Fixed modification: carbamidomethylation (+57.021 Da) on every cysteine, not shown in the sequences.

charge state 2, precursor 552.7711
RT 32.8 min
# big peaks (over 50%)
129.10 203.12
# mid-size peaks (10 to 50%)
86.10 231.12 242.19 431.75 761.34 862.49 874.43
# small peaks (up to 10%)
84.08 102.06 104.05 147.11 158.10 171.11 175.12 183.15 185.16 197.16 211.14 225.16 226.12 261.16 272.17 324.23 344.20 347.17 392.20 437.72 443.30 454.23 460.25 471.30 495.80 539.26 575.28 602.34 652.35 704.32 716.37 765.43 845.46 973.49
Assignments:
175.12 y(1)
347.17 y(3)
460.25 y(4)
575.28 y(5)
704.32 y(6)
761.34 y(7)
874.43 y(8)
437.72 y(8)²⁺
973.49 y(9)
231.12 b(2)
344.20 b(3)
203.12 a(2)
171.11 internal LG
86.10 immonium L/I
102.06 immonium E
104.05 immonium M
Candidate: MVLGEDIGDR
P(correct): 99%
Competing matches: none close
Explained intensity: 43%
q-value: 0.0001
Taxon: Psylliodes chrysocephalus
Neutral mass: 1103.528 Da

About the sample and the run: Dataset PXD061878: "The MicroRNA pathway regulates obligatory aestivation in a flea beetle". This one is from Psylliodes chrysocephalus. Experimental condition: material: whole body, adult females (pool of 4). Digest: trypsin. The spectra come from Q Exactive, and fragmentation was by HCD.